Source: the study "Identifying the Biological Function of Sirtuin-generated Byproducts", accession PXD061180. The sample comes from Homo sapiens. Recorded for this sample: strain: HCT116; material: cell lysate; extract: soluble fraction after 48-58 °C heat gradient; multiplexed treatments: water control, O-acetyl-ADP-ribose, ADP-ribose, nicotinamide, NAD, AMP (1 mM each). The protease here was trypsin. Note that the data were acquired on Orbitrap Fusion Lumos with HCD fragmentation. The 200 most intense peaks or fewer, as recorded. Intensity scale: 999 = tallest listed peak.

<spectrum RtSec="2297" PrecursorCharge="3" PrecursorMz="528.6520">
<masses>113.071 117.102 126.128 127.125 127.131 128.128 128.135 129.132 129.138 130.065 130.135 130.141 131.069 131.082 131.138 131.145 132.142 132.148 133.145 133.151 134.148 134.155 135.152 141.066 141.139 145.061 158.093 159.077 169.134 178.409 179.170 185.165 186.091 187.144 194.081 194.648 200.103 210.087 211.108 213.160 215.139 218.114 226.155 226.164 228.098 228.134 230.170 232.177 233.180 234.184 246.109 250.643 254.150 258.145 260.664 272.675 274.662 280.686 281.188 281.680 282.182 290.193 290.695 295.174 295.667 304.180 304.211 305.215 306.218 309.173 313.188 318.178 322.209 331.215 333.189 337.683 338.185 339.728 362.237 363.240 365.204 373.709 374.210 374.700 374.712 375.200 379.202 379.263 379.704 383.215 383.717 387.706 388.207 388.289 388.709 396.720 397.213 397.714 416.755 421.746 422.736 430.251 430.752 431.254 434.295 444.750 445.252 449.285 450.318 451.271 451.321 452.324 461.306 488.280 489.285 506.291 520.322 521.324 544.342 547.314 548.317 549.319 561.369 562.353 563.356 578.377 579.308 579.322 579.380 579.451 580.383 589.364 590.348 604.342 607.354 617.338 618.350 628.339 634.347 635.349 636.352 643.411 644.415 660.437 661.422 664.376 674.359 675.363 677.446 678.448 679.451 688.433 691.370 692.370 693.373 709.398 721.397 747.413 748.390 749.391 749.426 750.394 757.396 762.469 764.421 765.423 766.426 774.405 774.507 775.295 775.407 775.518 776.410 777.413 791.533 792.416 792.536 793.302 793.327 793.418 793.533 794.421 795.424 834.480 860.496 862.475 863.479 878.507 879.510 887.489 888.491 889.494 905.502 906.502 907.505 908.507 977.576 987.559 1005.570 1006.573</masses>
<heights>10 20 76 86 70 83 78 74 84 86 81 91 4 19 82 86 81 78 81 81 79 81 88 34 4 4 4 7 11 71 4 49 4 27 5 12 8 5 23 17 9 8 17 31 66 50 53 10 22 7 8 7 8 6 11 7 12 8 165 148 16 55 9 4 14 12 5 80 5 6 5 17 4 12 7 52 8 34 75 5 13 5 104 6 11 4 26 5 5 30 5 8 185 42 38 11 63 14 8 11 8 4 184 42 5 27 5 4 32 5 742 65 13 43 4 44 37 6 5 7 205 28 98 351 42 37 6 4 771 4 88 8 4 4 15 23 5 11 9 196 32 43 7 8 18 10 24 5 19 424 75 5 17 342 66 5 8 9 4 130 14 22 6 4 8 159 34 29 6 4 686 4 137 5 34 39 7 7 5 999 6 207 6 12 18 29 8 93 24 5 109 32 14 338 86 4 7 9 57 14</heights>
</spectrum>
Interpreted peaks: y1+ +K[TMTpro] (451.321); y1++ (226.164); y2+ +Q (579.380); y2++ (290.193); y3+ +V (678.448); y3++ (339.728); y4+ +L (791.533); b1+ +[TMTpro]-G (362.237); b3+ +SW (635.349); b5+ +AS (793.418); b6+ +L (906.502); b7+ +V (1005.570); y1-NH3+ (434.295); y2-H2O+ (561.369); y2-NH3+ (562.353); y2-NH3++ (281.680); y3-H2O+ (660.437); y3-NH3+ (661.422); y3-NH3++ (331.215); y4-NH3+ (774.507); b3-H2O+ (617.338); b5-H2O+ (775.407); b6-H2O+ (888.491); b7-H2O+ (987.559); a3+ (607.354); a5+ (765.423); a6+ (878.507); a7+ (977.576); internal AS-CO (131.082); internal AS-H2O (141.066); internal AS (159.077); internal LV-CO (185.165); internal LV (213.160); internal VQ (228.134); intact tag (305.215); reporter (126.128); reporter (127.125); reporter (127.131); reporter (128.128); reporter (128.135); reporter (129.132); reporter (129.138); reporter (130.135); reporter (130.141); reporter (131.138); reporter (131.145); reporter (132.142); reporter (132.148); reporter (133.145); reporter (133.151); reporter (134.148); reporter (134.155); reporter (135.152); y2-NH3++ iso1 (282.182); y2++ iso1 (290.695); intact tag iso1 (306.218); b1+ iso1 (363.240); y1+ iso1 (452.324); y2-NH3+ iso1 (563.356); y2+ iso1 (580.383); b3+ iso1 (636.352); y3+ iso1 (679.451); a5+ iso1 (766.426); b5-H2O+ iso1 (776.410); b5-H2O+ iso2 (777.413); y4+ iso1 (792.536); b5+ iso1 (794.421); b5+ iso2 (795.424); a6+ iso1 (879.510); b6-H2O+ iso1 (889.494); b6+ iso1 (907.505); b6+ iso2 (908.507); b7+ iso1 (1006.573)
Match: [TMTpro]-GSWASLVQK[TMTpro]
Estimated probability: 90%
Other possibilities: [TMTpro]-GWSASLVQK[TMTpro] (confidence 5%)
The order of two neighbouring residues is in doubt.
PTMs: a TMTpro tag on the N-terminus and a TMTpro tag on K9
Formula: C60[13C]14H120N14[15N]4O19
Mass error: +0.9 ppm
Explained intensity: 72%
Cleavages seen: 6 of 8
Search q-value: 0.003
Neutral mass: 1582.934 Da